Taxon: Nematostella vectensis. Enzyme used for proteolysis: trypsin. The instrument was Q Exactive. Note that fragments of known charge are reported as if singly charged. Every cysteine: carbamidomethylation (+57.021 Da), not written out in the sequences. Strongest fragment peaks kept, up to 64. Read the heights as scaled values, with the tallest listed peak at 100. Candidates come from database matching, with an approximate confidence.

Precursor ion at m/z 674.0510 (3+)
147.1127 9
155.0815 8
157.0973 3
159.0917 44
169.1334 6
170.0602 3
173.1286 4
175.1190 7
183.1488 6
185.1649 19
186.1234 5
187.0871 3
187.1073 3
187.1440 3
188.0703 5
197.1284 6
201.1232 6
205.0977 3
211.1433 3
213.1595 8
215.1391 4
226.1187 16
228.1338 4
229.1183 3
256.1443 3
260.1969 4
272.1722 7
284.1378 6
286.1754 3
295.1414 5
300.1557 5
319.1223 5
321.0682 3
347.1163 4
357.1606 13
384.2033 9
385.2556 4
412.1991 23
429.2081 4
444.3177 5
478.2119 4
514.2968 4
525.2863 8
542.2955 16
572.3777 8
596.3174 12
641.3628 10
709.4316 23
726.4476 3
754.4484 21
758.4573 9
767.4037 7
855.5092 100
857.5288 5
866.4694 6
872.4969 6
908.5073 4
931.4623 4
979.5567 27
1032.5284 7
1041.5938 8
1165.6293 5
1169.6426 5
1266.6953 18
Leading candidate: VIGGKDAIPGAWPWQIALK - secure, 99%
PTMs: none
Formula: C97H150N24O23
Calculated monoisotopic mass: 2019.1306 Da
Mass error: +0.3 ppm
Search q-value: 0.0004
Observed mass: 2019.131 Da
Explained peaks: 855.5092 = y7+ | 159.0917 = W immonium | 979.5567 = b11+ | 412.1991 = PWQ internal | 754.4484 = b8+ | 185.1649 = a2+ | 1266.6953 = y11+ | 226.1187 = PGA internal | 596.3174 = PWQIA internal | 641.3628 = b7+ | 758.4573 = y6+ | 147.1127 = y1+ | 213.1595 = b2+ | 1041.5938 = y8+ | 155.0815 = PG internal | 572.3777 = y5+ | 284.1378 = WP internal | 183.1488 = IP-CO internal | 186.1234 = GK internal | 1165.6293 = b12+ | 1169.6426 = y10+ | 300.1557 = DAI internal | 444.3177 = y4+ | 260.1969 = y2+ | 228.1338 = IGG internal | 908.5073 = b10+ | 211.1433 = IP internal | 256.1443 = WP-CO internal | 726.4476 = a8+